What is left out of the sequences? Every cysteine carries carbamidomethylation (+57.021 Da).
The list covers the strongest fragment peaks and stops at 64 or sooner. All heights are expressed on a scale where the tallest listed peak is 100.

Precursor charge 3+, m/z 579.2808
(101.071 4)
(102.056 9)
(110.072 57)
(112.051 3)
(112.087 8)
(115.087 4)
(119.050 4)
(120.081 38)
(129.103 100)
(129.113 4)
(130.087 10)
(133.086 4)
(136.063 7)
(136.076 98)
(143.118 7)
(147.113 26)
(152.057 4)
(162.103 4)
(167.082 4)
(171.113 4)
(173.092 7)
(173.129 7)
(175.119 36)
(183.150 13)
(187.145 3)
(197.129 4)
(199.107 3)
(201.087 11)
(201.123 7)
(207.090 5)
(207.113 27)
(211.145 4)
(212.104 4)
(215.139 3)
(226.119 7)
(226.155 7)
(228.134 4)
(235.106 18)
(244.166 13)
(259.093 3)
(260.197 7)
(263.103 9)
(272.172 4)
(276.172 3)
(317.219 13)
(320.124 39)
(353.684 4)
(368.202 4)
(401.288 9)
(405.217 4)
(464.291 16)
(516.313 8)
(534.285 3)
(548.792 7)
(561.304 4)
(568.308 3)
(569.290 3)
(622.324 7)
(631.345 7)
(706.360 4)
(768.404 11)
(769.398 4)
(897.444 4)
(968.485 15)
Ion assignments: {"imm. E": 102.056, "imm. H": 110.072, "imm. R-NH3": 112.087, "imm. F": 120.081, "imm. R": 129.113, "imm. Y": 136.076, "AE-CO internal": 173.092, "y(1)": 175.119, "AE internal": 201.087, "a(2)": 207.113, "b(2)": 235.106, "EE internal": 259.093, "FK internal": 276.172, "y(3)": 401.288, "EFK internal": 405.217, "y(4)": 516.313, "y(9)++": 548.792, "y(10)++": 622.324, "y(5)": 631.345, "y(6)": 768.404, "y(7)": 897.444, "y(8)": 968.485}
Peptide call: YAEEFKAEHDDLIR
Estimated probability: 99%
Chemical formula: C77H114N20O26 | Precursor mass error: -0.4 ppm | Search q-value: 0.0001 | Organism: Neurospora crassa | Measured neutral mass: 1734.821 Da | Residues whose order the peaks leave open: Y1-A2

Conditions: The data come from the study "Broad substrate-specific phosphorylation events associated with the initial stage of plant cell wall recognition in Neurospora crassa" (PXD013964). Sample: Neurospora crassa. The protein sample was treated with trypsin for digestion. The spectra were recorded on Q Exactive.